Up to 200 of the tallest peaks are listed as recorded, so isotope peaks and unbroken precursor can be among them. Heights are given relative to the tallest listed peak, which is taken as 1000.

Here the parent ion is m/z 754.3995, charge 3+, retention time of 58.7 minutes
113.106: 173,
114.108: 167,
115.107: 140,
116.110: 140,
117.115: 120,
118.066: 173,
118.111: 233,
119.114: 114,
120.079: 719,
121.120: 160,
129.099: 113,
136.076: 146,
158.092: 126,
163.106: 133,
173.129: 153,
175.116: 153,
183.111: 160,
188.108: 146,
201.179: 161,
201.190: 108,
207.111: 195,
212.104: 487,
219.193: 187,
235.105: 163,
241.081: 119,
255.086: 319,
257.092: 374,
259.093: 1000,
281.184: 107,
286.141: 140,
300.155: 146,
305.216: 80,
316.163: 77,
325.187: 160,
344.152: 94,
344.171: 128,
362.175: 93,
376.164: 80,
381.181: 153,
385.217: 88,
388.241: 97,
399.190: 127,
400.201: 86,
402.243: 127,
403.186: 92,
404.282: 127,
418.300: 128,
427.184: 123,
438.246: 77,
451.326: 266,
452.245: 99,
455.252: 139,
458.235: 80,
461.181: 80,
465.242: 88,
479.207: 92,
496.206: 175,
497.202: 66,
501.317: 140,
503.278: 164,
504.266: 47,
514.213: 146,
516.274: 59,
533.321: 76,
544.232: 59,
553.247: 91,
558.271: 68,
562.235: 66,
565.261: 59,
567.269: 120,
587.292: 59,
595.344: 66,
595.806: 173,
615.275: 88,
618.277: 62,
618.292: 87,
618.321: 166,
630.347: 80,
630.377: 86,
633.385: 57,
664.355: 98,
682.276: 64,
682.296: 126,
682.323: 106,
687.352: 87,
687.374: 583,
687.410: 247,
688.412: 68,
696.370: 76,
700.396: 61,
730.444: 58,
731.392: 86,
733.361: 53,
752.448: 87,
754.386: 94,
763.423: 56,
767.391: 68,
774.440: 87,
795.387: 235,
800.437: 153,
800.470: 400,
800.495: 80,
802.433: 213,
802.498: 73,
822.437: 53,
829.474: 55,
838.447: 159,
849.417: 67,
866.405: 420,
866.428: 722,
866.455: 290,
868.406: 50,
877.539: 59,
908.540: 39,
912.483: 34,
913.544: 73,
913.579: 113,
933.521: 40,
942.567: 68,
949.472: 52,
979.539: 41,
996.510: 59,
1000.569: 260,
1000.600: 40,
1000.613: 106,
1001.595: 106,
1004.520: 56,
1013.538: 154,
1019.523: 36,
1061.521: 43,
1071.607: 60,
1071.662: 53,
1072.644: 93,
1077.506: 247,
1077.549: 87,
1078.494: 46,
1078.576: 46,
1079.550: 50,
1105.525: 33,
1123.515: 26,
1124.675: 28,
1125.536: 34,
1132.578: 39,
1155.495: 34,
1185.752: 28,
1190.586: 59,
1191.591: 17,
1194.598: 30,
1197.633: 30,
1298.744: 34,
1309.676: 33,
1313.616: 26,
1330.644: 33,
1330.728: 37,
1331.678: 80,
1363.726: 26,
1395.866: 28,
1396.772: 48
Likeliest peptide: [iTRAQ8plex]-M[Oxidation]N[Deamidated]DIAPNLASLIGEVVGAR, high, 99%
PTMs: an iTRAQ 8-plex tag on the N-terminus, oxidation on M1 and deamidation on N2 | Elemental formula: C90[13C]7H165N26[15N]O32S | Calculated mass: 2260.2040 Da | Precursor mass error: -12.1 ppm | Intensity explained: 27% | Bond coverage: 16 of 18 | Measured neutral mass: 2260.177 Da
Identified fragments: 113.11 = reporter, 114.11 = reporter, 115.11 = reporter, 116.11 = reporter, 117.12 = reporter, 118.11 = reporter, 119.11 = reporter, 121.12 = reporter, 158.09 = y1-NH3, 175.12 = y1, 300.16 = internal DIA, 325.19 = internal PNL, 385.22 = y4-NH3, 402.24 = y4, 452.25 = b1, 501.32 = y5, 567.27 = b2, 630.35 = y6, 682.30 = b3, 687.37 = y7, 795.39 = b4, 800.47 = y8, 866.43 = b5, 913.54 = y9, 1000.57 = y10, 1071.61 = y11, 1077.51 = b7, 1190.59 = b8, 1191.59 = b8 13C, 1197.63 = b9-CH4SO, 1298.74 = y13, 1330.64 = b10-H2O

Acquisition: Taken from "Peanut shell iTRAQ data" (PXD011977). Species of origin: Arachis hypogaea. The sample: run type: fraction series; material: shell; extract: high-pH reversed-phase peptide fraction; itraq channels: mixed treatment conditions. The protein sample was treated with trypsin for digestion. Note that the instrument was TripleTOF 5600.